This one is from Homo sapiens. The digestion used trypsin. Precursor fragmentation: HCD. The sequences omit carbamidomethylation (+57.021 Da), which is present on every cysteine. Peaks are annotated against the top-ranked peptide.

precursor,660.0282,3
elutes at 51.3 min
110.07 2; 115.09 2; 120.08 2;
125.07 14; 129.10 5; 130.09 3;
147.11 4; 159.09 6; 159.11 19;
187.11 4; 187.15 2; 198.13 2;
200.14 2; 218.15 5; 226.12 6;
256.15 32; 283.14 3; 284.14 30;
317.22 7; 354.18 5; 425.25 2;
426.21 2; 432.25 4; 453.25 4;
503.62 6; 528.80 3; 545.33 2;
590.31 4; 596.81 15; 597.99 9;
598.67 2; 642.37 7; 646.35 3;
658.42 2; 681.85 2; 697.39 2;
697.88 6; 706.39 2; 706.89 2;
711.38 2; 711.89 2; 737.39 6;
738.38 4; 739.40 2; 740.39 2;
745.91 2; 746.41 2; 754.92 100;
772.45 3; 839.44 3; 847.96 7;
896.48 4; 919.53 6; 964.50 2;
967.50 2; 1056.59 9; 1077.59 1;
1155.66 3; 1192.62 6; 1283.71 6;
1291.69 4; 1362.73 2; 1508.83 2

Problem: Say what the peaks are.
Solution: 147.11 y1, 218.15 y2, 317.22 y3, 159.11 y3^2, 432.25 y4, 545.33 y5, 658.42 y6, 772.45 y7, 919.53 y8, 1056.59 y9, 528.80 y9^2, 1155.66 y10, 1283.71 y12, 642.37 y12^2, 706.39 y13^2, 1508.83 y14, 754.92 y14^2, 847.96 y15^2, 896.48 y16^2, 597.99 y16^3, 187.11 b2, 129.10 y1-H2O, 130.09 y1-NH3, 200.14 y2-H2O, 697.39 y13-H2O^2, 697.88 y13-NH3^2, 745.91 y14-H2O^2, 746.41 y14-NH3^2, 839.44 y15-NH3^2, 198.13 internal PQ-CO, 226.12 internal PQ, 256.15 internal PW-CO, 283.14 internal PQG, 284.14 internal PW, 354.18 internal PQGA, 453.25 internal PQGAV, 590.31 internal PQGAVH, 110.07 H immonium, 120.08 F immonium, 159.09 W immonium, 706.89 y13^2 isotope

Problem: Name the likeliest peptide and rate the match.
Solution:
1. SVPWPQGAVHFNLLDVAK [confident]